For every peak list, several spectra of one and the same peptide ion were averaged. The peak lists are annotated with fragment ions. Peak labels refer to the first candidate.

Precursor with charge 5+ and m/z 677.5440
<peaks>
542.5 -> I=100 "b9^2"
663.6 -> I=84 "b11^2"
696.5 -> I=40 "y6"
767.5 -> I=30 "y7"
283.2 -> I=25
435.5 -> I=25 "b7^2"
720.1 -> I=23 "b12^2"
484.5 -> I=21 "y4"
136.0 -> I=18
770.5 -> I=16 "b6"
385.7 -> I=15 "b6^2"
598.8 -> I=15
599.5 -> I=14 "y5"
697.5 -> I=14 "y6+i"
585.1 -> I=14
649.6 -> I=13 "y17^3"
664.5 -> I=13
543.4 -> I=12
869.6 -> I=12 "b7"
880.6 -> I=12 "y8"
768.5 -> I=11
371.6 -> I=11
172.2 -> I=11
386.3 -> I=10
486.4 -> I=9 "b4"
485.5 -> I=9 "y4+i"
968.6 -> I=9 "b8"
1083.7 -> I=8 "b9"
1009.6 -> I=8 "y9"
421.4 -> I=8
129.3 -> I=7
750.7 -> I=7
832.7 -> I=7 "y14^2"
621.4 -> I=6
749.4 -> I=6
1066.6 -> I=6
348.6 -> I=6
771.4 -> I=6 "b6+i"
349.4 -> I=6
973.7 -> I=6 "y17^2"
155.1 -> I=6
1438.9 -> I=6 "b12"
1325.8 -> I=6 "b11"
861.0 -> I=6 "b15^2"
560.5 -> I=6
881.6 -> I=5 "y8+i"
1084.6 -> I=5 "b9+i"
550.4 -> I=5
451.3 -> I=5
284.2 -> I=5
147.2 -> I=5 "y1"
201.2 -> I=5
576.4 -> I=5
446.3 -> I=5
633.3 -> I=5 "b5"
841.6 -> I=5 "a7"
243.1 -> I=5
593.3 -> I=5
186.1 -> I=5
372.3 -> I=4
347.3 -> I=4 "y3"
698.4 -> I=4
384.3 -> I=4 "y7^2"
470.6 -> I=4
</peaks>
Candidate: TLRDFHVVDIELPGQYFTDQEIAPDHTVK - almost certain, 99%
Mods: none
Explained intensity: 67%
Order not fixed by the main ion series: T1-D4, I10-E11, P13-Q15, Y16-Q20, T27-V28

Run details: Species sampled: Zea mays. These are HCD spectra. The fragment scans are low resolution (about ±0.5 m/z).